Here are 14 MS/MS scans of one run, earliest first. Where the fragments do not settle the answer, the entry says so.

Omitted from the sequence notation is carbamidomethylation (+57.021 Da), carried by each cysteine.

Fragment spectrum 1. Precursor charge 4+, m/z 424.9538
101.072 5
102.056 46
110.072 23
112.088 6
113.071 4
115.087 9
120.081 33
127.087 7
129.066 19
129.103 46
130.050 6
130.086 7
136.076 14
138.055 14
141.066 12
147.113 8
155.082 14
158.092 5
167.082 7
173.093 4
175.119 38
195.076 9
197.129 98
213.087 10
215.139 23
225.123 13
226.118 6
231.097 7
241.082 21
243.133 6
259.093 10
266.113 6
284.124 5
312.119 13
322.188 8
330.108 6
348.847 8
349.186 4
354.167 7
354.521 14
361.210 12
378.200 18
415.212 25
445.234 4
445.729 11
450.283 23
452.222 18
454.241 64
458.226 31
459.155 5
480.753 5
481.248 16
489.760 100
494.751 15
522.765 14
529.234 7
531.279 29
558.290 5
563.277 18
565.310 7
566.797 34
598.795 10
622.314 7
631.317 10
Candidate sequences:
1) ELEEAM(ox)AGERDKFR | 99%
Chemical formula: C70H113N21O26S; Bond coverage: 10 of 13; Observed mass: 1695.786 Da
Peak assignments: y8++ 489.760; y7++ 454.241; a1 102.056; y1 175.119; y10-CH4SO++ 566.797; imm(F) 120.081; y9-CH4SO++ 531.279; y3 450.283; a2 215.139; int. EE-H2O 241.082; int. AG 129.066; y9++ 563.277; y8-NH3++ 481.248; b2-H2O 225.123; y5++ 361.210; y7-NH3++ 445.729; y10++ 598.795; int. EE 259.093; y2 322.188; y4 565.310; b3-H2O 354.167; int. EE-CO 231.097; imm(R-NH3) 112.088; b2 243.133; y1-NH3 158.092; y8-H2O++ 480.753; int. AG-CO 101.072; y7-H2O++ 445.234

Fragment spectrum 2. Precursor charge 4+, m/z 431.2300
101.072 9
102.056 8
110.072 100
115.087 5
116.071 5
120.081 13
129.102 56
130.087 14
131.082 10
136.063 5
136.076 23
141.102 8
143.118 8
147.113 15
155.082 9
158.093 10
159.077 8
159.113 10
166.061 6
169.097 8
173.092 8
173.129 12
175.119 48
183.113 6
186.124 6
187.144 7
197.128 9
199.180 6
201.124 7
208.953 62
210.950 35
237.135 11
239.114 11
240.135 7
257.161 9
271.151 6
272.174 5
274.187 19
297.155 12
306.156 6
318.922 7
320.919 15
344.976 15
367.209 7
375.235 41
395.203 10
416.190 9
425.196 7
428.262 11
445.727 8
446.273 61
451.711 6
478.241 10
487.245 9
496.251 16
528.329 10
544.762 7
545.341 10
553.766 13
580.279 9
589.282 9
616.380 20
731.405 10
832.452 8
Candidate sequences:
1) ASVHTLSGHTN(deam)AVATVR | 99%
Chemical formula: C72H120N24O25; Bond coverage: 11 of 16; Observed mass: 1720.891 Da
Peak assignments: imm(H) 110.072; y4 446.273; y1 175.119; y3 375.235; y6 616.380; y2 274.187; b5 496.251; b11++ 553.766; int. LS-CO 173.129; int. HT 239.114; y4-H2O 428.262; int. VH 237.135; b5-H2O 478.241; y7 731.405; y1-NH3 158.093; b4 395.203; a2 131.082; y5 545.341; b10-H2O++ 487.245; b12++ 589.282; int. AT-H2O 155.082; b12-H2O++ 580.279; y2-NH3 257.161; b2 159.077; y8 832.452; b9++ 445.727; int. AT 173.092; b11-H2O++ 544.762; b3-H2O 240.135; int. LS 201.124; a4 367.209; int. LS-H2O 183.113

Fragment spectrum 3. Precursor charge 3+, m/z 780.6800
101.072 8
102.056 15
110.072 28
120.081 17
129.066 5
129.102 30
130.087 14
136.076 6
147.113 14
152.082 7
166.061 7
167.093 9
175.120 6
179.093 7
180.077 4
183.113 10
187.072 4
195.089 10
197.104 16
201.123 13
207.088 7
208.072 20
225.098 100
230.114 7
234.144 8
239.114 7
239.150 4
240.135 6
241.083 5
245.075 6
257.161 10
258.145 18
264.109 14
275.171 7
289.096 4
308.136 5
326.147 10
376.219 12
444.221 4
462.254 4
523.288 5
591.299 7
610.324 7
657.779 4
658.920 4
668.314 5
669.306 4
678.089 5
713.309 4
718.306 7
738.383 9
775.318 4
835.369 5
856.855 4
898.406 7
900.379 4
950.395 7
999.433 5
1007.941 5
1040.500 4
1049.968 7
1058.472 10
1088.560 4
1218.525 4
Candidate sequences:
1) SHTGERPFQCNQCGASFTQK | 99%
Chemical formula: C96H146N32O33S2; Bond coverage: 12 of 19; Observed mass: 2339.018 Da
Peak assignments: b2 225.098; y1-H2O 129.102; imm(H) 110.072; y2-NH3 258.145; imm(F) 120.081; a2 197.104; imm(E) 102.056; y1 147.113; y1-NH3 130.087; y3 376.219; b3 326.147; y2-H2O 257.161; y18++ 1058.472; y7 738.383; imm(Q) 101.072; y5 610.324; b2-H2O 207.088; int. TQ 230.114; y2 275.171; y8 898.406; int. HT 239.114; y18-NH3++ 1049.968; b3-H2O 308.136; b6 668.314; y4 523.288; int. GA 129.066; y17++ 1007.941; y17-NH3++ 999.433; int. TGER 444.221; b9 1040.500; b11++ 657.779; b12-NH3++ 713.309; b16-H2O++ 900.379; int. GE 187.072; int. QC 289.096; b15-H2O++ 856.855; int. PFQCNQ 775.318

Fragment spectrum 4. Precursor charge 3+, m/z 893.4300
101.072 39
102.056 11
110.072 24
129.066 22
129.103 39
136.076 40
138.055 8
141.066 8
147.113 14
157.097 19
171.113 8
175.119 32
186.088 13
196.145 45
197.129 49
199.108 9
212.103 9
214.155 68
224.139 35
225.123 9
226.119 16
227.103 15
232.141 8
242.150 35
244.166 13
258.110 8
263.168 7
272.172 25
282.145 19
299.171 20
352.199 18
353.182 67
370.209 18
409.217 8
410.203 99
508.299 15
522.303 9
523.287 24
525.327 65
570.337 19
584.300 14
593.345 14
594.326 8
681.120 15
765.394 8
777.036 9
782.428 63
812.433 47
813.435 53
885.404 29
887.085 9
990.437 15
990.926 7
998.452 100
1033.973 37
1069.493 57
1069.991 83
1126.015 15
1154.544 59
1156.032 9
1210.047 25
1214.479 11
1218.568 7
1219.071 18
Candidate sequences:
1) QLQGLAAPEAGTQEEQEDQEPRPR as its M+1 isotope | 90%
Chemical formula: C110H177N35O43; Bond coverage: 11 of 23; Observed mass: 2677.268 Da (M+1 peak)
Peak assignments: y17++ 998.452; b4-NH3 410.203; y19++ 13C 1069.991; a2 214.155; b3-NH3 353.182; y4 525.327; y6 782.428; y9 1154.544; y19++ 1069.493; a1 101.072; y18++ 1033.973; b2-H2O 224.139; b2 242.150; y1 175.119; y15++ 885.404; y2 272.172; b5-NH3 523.287; int. AG 129.066; int. LQG 299.171; b3 370.209; b3-H2O 352.199; y22++ 13C 1219.071; y4-NH3 508.299; int. PE 227.103; b6-H2O 593.345; int. QG 186.088; imm(E) 102.056; int. PE-CO 199.108; b5-H2O 522.303; b2-NH3 225.123; b6-NH3 594.326; y6-NH3 765.394; int. QE 258.110; b4-H2O 409.217; int. GL 171.113; y22++ 1218.568; y4++ 263.168

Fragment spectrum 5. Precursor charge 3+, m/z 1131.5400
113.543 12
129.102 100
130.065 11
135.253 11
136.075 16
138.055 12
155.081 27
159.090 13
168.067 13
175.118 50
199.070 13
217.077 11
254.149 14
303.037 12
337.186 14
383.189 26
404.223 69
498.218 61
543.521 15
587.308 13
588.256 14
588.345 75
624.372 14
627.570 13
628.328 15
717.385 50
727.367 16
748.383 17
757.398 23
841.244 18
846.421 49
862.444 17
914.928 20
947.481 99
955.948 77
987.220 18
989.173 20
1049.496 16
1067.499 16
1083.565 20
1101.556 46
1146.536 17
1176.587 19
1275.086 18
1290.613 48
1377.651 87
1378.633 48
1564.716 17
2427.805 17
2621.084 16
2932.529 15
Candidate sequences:
1) KKEIEESKEPGVEDTEWSN(deam)TQTEEAIQTR | 90%
2) KKEIEESKEPGVEDTEWSNTQTEEAIQTR as its M+1 isotope | 5%
The 1 Da shift has two readings: isotope or deamidation.
Chemical formula: C142H226N38O58; Bond coverage: 14 of 28; Observed mass: 3391.598 Da
Peak assignments (top candidate): b2++ 129.102; y8 947.481; y5 588.345; y3 404.223; int. PGVED 498.218; y6 717.385; y1 175.118; y7 846.421; y12 1378.633; int. PG 155.081; int. EPGV 383.189; b6 757.398; b9-H2O 1083.565; b16++ 914.928; y10 1176.587; y22++ 1275.086; y13 1564.716; y20++ 1146.536; b11++ 628.328; int. PGV 254.149; imm(W) 159.090

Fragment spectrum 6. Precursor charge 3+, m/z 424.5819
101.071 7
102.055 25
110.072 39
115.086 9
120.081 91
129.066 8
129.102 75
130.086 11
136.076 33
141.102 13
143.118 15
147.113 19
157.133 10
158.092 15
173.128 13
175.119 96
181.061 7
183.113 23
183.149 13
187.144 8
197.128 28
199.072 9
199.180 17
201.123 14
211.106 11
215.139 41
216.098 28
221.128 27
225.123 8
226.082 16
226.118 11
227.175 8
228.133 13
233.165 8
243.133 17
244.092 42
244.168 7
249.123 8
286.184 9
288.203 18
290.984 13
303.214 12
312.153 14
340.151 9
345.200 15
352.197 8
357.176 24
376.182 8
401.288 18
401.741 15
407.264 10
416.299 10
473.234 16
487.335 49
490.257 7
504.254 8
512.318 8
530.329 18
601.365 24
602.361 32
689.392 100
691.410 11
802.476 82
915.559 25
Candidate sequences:
1) INEILSN(deam)ALKR | 99%
Chemical formula: C55H98N16O18; Bond coverage: 9 of 10; Observed mass: 1270.724 Da
Peak assignments: y6 689.392; y1 175.119; y7 802.476; y4 487.335; y5 602.361; imm(E) 102.055; y8 915.559; b3 357.176; y7++ 401.741; y6++ 345.200; y1-NH3 158.092; b2 228.133; y2 303.214; b2-NH3 211.106; y3 416.299; y2-NH3 286.184; b3-NH3 340.151; y4++ 244.168

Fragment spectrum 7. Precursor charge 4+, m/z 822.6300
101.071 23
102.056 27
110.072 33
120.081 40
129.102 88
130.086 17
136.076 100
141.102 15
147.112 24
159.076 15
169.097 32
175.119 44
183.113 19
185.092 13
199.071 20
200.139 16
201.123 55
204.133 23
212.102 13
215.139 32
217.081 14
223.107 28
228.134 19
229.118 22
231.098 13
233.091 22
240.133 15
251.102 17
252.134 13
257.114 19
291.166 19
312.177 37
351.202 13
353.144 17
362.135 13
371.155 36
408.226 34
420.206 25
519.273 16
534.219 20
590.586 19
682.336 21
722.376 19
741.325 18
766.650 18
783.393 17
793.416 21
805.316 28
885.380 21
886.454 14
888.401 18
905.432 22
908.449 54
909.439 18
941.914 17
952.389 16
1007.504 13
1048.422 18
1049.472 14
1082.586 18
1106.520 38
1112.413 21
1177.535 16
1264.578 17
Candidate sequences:
1) DLEKEQNCEEKNHDLPATEVDASNIGFGK | 90%
Chemical formula: C137H215N39O53S; Bond coverage: 11 of 28; Observed mass: 3286.491 Da
Peak assignments: y1-H2O 129.102; a2 201.123; y9 908.449; imm(F) 120.081; y4 408.226; imm(H) 110.072; imm(E) 102.056; b7-H2O++ 420.206; y1 147.112; imm(Q) 101.071; y2 204.133; b2 229.118; y8 793.416; b14++ 885.380; b14+++ 590.586; y7 722.376; y1-NH3 130.086; y23-NH3++ 1264.578; b15++ 941.914; y10 1007.504; y3 351.202

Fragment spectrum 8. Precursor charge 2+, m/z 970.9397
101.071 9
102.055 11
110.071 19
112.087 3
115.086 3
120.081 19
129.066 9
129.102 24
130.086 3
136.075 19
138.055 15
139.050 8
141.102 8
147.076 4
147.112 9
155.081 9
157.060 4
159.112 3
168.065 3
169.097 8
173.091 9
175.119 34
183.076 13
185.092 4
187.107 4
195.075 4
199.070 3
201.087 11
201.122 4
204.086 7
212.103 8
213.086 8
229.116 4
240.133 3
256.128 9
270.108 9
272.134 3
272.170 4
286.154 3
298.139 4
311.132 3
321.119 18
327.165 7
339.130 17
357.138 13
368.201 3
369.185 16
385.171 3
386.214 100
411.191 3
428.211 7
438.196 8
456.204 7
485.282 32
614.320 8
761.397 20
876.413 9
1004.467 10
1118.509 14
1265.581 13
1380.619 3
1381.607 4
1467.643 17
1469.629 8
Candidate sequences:
1) EASSVSDFNQN(deam)FEVPNR | 98%
Chemical formula: C82H121N23O32; Bond coverage: 12 of 16; Observed mass: 1939.865 Da
Peak assignments: y3 386.214; y1 175.119; y4 485.282; y6 761.397; imm(F) 120.081; y12 1467.643; y3-NH3 369.185; y9 1118.509; b2-H2O 183.076; y10 1265.581; b4-H2O 357.138; b2 201.087; a1 102.055; y8 1004.467; a2 173.091; imm(Q) 101.071; b3-H2O 270.108; y7 876.413; y5 614.320; int. SV-H2O 169.097; int. PN 212.103; b5-H2O 456.204; int. EV 229.116; int. SV 187.107; int. EV-CO 201.122; y3-H2O 368.201; int. SV-CO 159.112; imm(R-NH3) 112.087; y2-NH3 272.134; y11 1380.619

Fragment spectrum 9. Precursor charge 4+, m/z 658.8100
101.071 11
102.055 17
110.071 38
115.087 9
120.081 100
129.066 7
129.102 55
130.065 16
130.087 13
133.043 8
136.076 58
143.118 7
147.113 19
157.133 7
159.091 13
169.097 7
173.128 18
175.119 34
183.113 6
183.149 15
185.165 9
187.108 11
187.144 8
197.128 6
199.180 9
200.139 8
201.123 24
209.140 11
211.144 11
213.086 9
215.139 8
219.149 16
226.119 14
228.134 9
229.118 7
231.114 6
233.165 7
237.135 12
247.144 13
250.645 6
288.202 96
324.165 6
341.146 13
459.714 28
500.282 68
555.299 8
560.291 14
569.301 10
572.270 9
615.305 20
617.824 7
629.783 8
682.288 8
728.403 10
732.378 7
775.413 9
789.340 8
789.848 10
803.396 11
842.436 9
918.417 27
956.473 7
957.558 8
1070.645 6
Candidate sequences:
1) HVSHVGWDPQN(deam)GFDVNNLDPDLR | 98%
Chemical formula: C115H166N34O38; Bond coverage: 16 of 22; Observed mass: 2631.211 Da
Peak assignments: imm(F) 120.081; y2 288.202; y4 500.282; imm(H) 110.071; y1 175.119; b8++ 459.714; b8 918.417; int. LD-CO 201.123; y5 615.305; int. PQ 226.119; b5 560.291; int. DPQ 341.146; imm(W) 159.091; b2 237.135; imm(Q) 101.071; int. VS 187.108; a2 209.140; b7 803.396; y6 728.403; b14++ 13C 789.848; y7 842.436; int. DP 213.086; b10++ 572.270; int. NL 228.134; b14++ 789.340; int. NL-CO 200.139; b11++ 629.783; y8 956.473; int. LD 229.118; int. VS-H2O 169.097; b4++ 231.114; b3 324.165; y4++ 250.645

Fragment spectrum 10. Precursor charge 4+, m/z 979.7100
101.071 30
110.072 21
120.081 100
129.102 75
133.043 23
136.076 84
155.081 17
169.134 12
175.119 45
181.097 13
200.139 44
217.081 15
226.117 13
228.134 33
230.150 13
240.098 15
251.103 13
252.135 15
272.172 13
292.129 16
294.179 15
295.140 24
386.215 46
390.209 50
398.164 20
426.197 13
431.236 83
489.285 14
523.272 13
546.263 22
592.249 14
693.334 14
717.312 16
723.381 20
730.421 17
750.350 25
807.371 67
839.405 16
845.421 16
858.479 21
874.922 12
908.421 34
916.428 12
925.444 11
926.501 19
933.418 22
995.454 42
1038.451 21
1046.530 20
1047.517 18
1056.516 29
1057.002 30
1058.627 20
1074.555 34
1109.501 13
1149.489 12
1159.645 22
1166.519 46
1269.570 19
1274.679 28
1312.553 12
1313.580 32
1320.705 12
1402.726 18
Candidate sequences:
1) TKKPGAGDTAFPGTGGFSATFDYQQAFGNSTGGFDGQAR as its M+1 isotope | 90%
Chemical formula: C172H248N48O58; Bond coverage: 17 of 38; Observed mass: 3914.811 Da (M+1 peak)
Peak assignments: imm(F) 120.081; imm(Y) 136.076; y4 431.236; y8 807.371; y12 1166.519; y1 175.119; y10 995.454; y9 908.421; b11 1074.555; y13 1313.580; imm(Q) 101.071; b22++ 1056.516; y7 750.350; y5 546.263; int. PGAGD 398.164; int. PG 155.081; int. YQ 292.129; b18++ 839.405; int. DT 217.081; y6 693.334; int. PGA 226.117; y11 1109.501; b2 230.150; b19++ 874.922; y12-NH3 1149.489; b20++ 925.444

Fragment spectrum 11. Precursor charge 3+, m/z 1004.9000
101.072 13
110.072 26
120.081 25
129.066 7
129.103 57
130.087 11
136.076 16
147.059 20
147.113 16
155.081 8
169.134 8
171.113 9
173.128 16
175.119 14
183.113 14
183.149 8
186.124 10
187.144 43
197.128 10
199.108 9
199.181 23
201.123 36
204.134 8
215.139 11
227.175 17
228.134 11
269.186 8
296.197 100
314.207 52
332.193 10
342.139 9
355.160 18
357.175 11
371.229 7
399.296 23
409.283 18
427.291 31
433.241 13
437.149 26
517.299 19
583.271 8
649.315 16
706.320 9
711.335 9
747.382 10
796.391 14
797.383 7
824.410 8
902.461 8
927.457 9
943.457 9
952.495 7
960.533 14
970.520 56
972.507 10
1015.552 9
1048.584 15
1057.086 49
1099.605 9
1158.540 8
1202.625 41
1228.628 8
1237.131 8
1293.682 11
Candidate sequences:
1) ISIIINSSAPPHTILNELKPEQVEQLK as its M+1 isotope | 70%
2) ISIIIN(deam)SSAPPHTILNELKPEQVEQLK | 15%
The 1 Da shift has two readings: isotope or deamidation.
Observed mass: 3011.678 Da (M+1 peak)
Peak assignments (top candidate): b3-H2O 296.197; y1-H2O 129.103; y8 970.520; b3 314.207; y18++ 1057.086; int. TI-CO 187.144; b2 201.123; b4 427.291; imm(H) 110.072; int. II-CO 199.181; a4 399.296; y4 517.299; b4-H2O 409.283; int. PEQ 355.160; int. II 227.175; y1 147.113; a2 173.128; b2-H2O 183.113; imm(Q) 101.072; int. IN 228.134; y1-NH3 130.087; int. TI 215.139; int. LNE 357.175; int. TI-H2O 197.128; int. PEQVEQ 711.335; int. PEQVE 583.271; y3-NH3 371.229

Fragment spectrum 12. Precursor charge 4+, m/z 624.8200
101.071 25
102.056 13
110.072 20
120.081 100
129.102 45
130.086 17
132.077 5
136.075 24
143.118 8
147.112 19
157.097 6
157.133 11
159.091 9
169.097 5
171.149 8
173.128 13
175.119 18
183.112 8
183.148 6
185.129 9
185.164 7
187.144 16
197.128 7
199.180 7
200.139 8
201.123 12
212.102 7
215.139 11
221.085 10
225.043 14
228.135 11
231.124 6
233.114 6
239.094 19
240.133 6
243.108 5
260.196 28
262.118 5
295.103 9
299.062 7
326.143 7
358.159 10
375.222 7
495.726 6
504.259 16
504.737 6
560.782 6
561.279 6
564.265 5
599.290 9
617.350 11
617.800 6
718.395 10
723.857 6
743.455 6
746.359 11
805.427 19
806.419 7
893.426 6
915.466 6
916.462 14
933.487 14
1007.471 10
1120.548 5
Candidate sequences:
1) KHFGEFFNLNQTVQSTIEDIK as its M+1 isotope | 90%
Chemical formula: C113H171N29O35; Bond coverage: 14 of 20; Observed mass: 2495.251 Da (M+1 peak)
Peak assignments: imm(F) 120.081; y1-H2O 129.102; y2 260.196; imm(Q) 101.071; imm(H) 110.072; y1 147.112; y7 805.427; y1-NH3 130.086; y4 504.259; int. TI-CO 187.144; y8 933.487; y8-NH3 916.462; imm(E) 102.056; int. TV-CO 173.128; int. TV 201.123; y5 617.350; b6 746.359; int. TI 215.139; int. NL 228.135; int. IED 358.159; b8 1007.471; y6 718.395; b5 599.290; int. TV-H2O 183.112; int. NL-CO 200.139; y3 375.222; int. TI-H2O 197.128; b9++ 13C 561.279; b9++ 560.782; b10++ 617.800; y8-H2O 915.466; b7 893.426; b8-NH3++ 495.726; int. NQ 243.108; b9 1120.548; int. FN 262.118

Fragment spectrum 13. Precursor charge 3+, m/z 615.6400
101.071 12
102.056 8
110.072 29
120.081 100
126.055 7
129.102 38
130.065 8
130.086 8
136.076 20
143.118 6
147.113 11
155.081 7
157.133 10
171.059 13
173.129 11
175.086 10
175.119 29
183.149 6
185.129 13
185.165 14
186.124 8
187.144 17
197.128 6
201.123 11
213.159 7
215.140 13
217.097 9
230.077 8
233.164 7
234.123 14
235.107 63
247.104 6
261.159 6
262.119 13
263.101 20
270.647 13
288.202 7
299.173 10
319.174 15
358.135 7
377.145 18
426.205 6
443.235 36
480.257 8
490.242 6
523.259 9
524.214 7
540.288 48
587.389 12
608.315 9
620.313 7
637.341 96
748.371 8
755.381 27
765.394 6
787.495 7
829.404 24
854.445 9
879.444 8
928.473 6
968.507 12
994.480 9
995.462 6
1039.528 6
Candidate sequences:
1) DFNFLTLNNQPPPGNR as its M+1 isotope | 60%
2) DFNFLTLN(deam)NQPPPGNR | 25%
The 1 Da shift has two readings: isotope or deamidation.
Observed mass: 1843.898 Da (M+1 peak)
Peak assignments (top candidate): imm(F) 120.081; y6 637.341; a2 235.107; y5 540.288; y4 443.235; y1 175.119; b2 263.101; b3 377.145; int. LT-CO 187.144; y6++ 319.174; int. FN-CO 234.123; int. FN 262.119; int. LT 215.140; y5++ 270.647; imm(Q) 101.071; y5-NH3 523.259; y8 879.444; y7-NH3 748.371; y6-NH3 620.313; int. PG 155.081; b4 524.214; int. FL-CO 233.164; y7 765.394; int. LT-H2O 197.128; int. FL 261.159; y4-NH3 426.205

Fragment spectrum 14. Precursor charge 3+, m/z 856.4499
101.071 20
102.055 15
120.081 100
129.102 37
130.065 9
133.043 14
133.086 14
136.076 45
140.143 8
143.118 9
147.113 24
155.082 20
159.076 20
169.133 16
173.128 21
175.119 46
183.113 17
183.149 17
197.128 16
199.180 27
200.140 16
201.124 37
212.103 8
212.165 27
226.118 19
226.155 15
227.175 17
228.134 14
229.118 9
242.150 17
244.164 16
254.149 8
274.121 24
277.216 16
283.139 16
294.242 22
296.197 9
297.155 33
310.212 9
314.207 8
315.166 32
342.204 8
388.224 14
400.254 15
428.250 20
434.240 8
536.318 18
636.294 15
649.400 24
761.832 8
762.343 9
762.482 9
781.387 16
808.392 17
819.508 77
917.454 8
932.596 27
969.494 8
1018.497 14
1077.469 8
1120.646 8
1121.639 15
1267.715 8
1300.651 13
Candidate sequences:
1) VTNIPQGM(ox)VTDQFGMIGLLTFIR | 98%
Chemical formula: C115H187N29O33S2; Bond coverage: 11 of 22; Observed mass: 2566.328 Da
Peak assignments: imm(F) 120.081; y7 819.508; y1 175.119; b2 201.124; b3-H2O 297.155; b3 315.166; y8 932.596; y5 649.400; a2 173.128; imm(Q) 101.071; b4 428.250; y4 536.318; b2-H2O 183.113; int. PQG 283.139; a4 400.254; y6 762.482; y10 1120.646; y11 1267.715

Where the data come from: Species sampled: Homo sapiens. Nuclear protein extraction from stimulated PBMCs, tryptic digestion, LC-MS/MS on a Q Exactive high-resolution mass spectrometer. Proteolytic enzyme: trypsin. Method used for fragmentation: HCD.